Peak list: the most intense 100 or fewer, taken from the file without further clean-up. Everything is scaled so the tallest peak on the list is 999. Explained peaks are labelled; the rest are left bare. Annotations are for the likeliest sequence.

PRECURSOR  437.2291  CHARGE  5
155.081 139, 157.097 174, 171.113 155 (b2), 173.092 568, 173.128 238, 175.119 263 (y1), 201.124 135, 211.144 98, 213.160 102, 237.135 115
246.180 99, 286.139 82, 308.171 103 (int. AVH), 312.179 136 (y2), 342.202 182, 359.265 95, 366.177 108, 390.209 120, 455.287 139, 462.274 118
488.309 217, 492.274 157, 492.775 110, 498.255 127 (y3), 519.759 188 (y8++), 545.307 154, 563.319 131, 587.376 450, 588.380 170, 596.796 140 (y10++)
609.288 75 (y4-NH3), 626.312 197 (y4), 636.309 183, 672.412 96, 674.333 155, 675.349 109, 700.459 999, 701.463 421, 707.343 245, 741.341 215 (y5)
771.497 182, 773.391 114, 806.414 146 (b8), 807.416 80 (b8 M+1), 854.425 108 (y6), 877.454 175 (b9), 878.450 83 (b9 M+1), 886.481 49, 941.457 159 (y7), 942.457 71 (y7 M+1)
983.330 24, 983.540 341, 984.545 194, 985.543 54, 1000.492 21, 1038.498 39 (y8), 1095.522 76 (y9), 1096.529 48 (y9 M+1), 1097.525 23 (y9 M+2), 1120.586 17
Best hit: AVAVHQAEALPGPSLDQWHR
Estimated confidence: 0.99
Formula: C97H148N30O28; Theoretical neutral mass: 2181.1079 Da; Matched intensity: 27%; From protein: ADP-ribosylation factor-like protein 6-interacting protein 4 (Arl6ip4, Q9JM93); Location: 120-139; Precursor neutral mass: 2181.109 Da; Order not fixed by the main ion series: A1-V2, A3-E8
Likely also present: KYVATLGVEVHPLVFHTNR (5+, m/z 436.85): 390.209 y3 | 462.274 b4 | 563.319 b5 | 674.333 y5 | 983.540 y8

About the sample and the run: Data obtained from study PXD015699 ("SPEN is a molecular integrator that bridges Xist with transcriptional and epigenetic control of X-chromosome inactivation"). Material from Mus musculus was analysed. The sample: material: nuclear extract; extract: GFP-trap immunoprecipitate. For digestion, trypsin was used. The instrument was Q Exactive HF-X, and the fragmentation method was HCD.